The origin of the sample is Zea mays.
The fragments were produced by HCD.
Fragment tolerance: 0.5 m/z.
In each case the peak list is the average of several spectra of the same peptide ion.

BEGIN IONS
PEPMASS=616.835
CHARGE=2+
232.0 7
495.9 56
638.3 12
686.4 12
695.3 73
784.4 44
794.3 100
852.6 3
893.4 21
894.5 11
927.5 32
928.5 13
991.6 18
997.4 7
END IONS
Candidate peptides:
#1 AFSGSPIVGEIR, probability 60%
Peak labels:
- y6, 686.4
- y8-H2O, 852.6
- y9, 927.5
- y9 isotope, 928.5
- y10-NH3, 997.4